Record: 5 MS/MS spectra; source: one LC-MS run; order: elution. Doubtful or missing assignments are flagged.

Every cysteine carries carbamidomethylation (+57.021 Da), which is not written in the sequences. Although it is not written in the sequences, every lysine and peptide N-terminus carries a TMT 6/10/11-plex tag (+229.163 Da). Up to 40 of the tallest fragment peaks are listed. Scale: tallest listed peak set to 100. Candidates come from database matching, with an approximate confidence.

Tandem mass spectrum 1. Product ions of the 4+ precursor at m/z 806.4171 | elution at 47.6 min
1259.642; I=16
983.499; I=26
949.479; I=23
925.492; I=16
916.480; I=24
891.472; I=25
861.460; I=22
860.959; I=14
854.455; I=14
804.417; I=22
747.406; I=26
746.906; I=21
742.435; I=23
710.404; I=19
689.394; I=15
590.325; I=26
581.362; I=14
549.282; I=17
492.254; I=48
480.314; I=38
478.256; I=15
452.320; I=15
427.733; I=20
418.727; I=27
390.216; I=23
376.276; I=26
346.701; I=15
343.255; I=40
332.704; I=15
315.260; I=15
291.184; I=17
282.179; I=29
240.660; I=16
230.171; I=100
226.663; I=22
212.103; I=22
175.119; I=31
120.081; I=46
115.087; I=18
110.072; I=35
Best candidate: LHTESGEFSRQ(+0.98)LDEKDAMVSQLSR
How sure: likely
Competing matches: LHTESGEFSRQLDEKDAMVSQLSR via the M+1 peak (long shot)
Annotated peaks (best match): 175.119: y1 +R, 590.325: y5, 689.394: y6 +V, 891.472: y8 +AM, 746.906: y11^2+ +EKD, 804.417: y12^2+ +D, 860.959: y13^2+ +L, 343.255: b1 +L, 480.314: b2 +H, 240.660: b2^2+, 581.362: b3 +T, 291.184: b3^2+, 710.404: b4 +E, 854.455: b6 +SG, 427.733: b6^2+, 983.499: b7 +E, 492.254: b7^2+, 916.480: y14-H2O^2+, 282.179: b3-H2O^2+, 346.701: b4-H2O^2+, 390.216: b5-H2O^2+, 418.727: b6-H2O^2+, 315.260: a1, 452.320: a2, 110.072: imm(H), 120.081: imm(F), 230.171: tag ion, 747.406: y11^2+ 13C, 861.460: y13^2+ 13C

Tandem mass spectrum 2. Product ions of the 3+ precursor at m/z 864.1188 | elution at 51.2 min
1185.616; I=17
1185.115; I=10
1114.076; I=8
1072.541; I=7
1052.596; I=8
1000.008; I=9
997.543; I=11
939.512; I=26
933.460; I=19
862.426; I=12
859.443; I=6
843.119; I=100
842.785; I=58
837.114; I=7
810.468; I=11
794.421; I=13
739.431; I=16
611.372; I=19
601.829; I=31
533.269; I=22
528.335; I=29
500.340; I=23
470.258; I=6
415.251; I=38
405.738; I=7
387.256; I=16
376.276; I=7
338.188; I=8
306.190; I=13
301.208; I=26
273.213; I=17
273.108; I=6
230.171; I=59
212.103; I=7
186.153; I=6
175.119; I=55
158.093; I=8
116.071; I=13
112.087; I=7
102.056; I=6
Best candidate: ANLM(+15.99)QAEIE(+14.02)ELRASLEQTER
How sure: long shot
Competing matches: ANLM(+15.99)QAEIEE(+14.02)LRASLEQTER (long shot)
Annotated peaks (best match): 175.119: y1 +R, 533.269: y4 +QTE, 862.426: y7 +SLE, 933.460: y8 +A, 601.829: y10^2+ +LR, 794.421: y13^2+ +IE(+14.02)E, 301.208: b1 +A, 415.251: b2 +N, 528.335: b3 +L, 158.093: y1-NH3, 1072.541: y9-NH3, 1185.616: y10-NH3, 611.372: b4-CH4SO, 739.431: b5-CH4SO, 810.468: b6-CH4SO, 939.512: b7-CH4SO, 1052.596: b8-CH4SO, 273.213: a1, 387.256: a2, 500.340: a3, 842.785: parent-CH4SO^3+, 273.108: int(E(+14.02)E), 102.056: imm(E), 112.087: imm(R-NH3), 230.171: tag ion, 843.119: parent-CH4SO^3+ 13C

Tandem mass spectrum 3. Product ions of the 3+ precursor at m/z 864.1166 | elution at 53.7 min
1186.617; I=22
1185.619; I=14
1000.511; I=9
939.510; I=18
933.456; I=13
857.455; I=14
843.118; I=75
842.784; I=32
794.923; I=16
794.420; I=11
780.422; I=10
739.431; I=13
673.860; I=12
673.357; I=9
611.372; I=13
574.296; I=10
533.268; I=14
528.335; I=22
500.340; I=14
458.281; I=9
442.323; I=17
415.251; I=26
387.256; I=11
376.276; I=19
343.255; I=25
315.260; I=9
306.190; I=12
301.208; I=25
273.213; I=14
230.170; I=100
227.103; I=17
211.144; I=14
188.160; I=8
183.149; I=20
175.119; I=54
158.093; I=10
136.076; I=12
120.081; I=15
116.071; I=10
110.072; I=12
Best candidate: ANLM(+15.99)QAEIEE(+14.02)LRASLEQTER
How sure: long shot
Annotated peaks: 175.119: y1 +R, 533.268: y4 +QTE, 933.456: y8, 673.357: y11^2+ +E(+14.02)LR, 794.420: y13^2+ +IE, 301.208: b1 +A, 415.251: b2 +N, 528.335: b3 +L, 158.093: y1-NH3, 1185.619: y10-NH3, 611.372: b4-CH4SO, 739.431: b5-CH4SO, 939.510: b7-CH4SO, 273.213: a1, 387.256: a2, 500.340: a3, 842.784: parent-CH4SO^3+, 230.170: tag ion, 673.860: y11^2+ 13C, 794.923: y13^2+ 13C, 843.118: parent-CH4SO^3+ 13C

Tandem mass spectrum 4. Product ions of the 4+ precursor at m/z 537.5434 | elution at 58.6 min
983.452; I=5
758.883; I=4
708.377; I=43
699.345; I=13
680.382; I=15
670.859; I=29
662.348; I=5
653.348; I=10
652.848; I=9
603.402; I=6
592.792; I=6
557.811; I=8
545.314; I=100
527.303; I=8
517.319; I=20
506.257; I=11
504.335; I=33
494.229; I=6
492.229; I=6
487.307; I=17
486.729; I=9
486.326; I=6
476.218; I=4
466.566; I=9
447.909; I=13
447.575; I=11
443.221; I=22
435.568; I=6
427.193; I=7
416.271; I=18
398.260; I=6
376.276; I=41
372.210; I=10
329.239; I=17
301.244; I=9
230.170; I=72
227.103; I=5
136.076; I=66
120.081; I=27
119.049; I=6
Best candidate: VSEYVPEIVNFVQK and a calcium ion in place of two protons (+37.947 Da), position not fixed by the fragments
How sure: very likely
Annotated peaks: 376.276: y1 +K, 504.335: y2 +Q, 603.402: y3 +V, 670.859: y9^2+, 329.239: b1 +V, 416.271: b2 +S, 545.314: b3 +E, 708.377: b4 +Y, 486.326: y2-H2O, 487.307: y2-NH3, 662.348: y9-NH3^2+, 398.260: b2-H2O, 527.303: b3-H2O, 301.244: a1, 517.319: a3, 680.382: a4, 120.081: imm(F), 136.076: imm(Y), 230.170: tag ion

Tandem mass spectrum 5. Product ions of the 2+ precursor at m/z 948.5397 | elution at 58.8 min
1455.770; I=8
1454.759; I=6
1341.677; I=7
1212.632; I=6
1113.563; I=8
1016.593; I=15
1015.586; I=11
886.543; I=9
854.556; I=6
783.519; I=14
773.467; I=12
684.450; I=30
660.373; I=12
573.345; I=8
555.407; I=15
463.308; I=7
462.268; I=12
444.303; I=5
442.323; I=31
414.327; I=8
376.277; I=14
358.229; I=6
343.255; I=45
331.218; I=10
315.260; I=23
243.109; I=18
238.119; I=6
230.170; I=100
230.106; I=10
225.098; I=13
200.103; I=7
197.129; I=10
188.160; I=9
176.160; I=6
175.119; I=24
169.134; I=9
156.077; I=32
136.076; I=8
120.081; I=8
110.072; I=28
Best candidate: LVLEVAQH(+15.99)LGESTVR
How sure: likely
Annotated peaks: 175.119: y1 +R, 462.268: y4 +STV, 1113.563: y10, 1212.632: y11 +V, 1341.677: y12 +E, 1454.759: y13 +L, 343.255: b1 +L, 442.323: b2 +V, 555.407: b3 +L, 684.450: b4 +E, 783.519: b5 +V, 854.556: b6 +A, 315.260: a1, 414.327: a2, 200.103: int(AQ), 110.072: imm(H), 230.170: tag ion, 1455.770: y13 13C

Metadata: Sample species: Mus musculus. Sample details: strain: C57BL/6 background; material: tibialis anterior muscle; health: mixed: healthy and Duchenne muscular dystrophy models; time: 16 weeks of age; multiplexed genotypes: wild type, mdx, mdx52 (3 mice each); fraction: IEF fraction 49. The digestion used trypsin. Acquisition: HCD on Q Exactive.